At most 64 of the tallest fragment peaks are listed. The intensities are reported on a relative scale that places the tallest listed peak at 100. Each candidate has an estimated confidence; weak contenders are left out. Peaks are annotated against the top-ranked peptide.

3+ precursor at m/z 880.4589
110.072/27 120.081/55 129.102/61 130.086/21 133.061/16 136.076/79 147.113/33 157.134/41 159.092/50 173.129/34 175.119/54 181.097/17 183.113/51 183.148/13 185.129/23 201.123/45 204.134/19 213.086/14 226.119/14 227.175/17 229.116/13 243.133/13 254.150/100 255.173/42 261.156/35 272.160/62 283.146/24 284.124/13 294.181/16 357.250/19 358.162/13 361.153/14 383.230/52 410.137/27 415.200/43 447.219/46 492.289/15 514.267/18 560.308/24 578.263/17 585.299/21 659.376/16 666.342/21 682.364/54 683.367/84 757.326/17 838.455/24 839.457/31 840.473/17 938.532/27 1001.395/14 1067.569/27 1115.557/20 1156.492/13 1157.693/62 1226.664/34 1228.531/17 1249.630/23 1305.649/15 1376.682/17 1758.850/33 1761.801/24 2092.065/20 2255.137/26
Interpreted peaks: 147.113 [y1]; 204.134 [y2]; 261.156 [y3]; 447.219 [y5]; 560.308 [y6]; 659.376 [y7]; 1226.664 [y12]; 2092.065 [y20]; 2255.137 [y21]; 201.123 [b2]; 272.160 [b3]; 129.102 [y1-H2O]; 130.086 [y1-NH3]; 183.113 [b2-H2O]; 254.150 [b3-H2O]; 173.129 [a2]; 358.162 [internal IDE]; 136.076 [imm Y]
What it could be:
* LSAIYGGTYMLDKPIDEIVLGEGGK 90%
Mods: none
Formula: C119H191N27O38S
Monoisotopic mass: 2638.3564 Da
Cleavages seen: 11 of 24
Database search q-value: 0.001
Order not shown by the fragments: L1-S2, G6-K13, P14-I18, G21-E22

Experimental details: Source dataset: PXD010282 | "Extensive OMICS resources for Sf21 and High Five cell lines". The study's record names Spodoptera frugiperda and Trichoplusia ni. Sample details: strain: Sf21; material: cells; extract: tryptic peptides, high pH reversed-phase prefractionated; method: MaxQuant Andromeda peak list, HCD FTMS. Cleaved with trypsin. Fragment peaks have been charge-reduced to 1+ wherever their charge could be determined.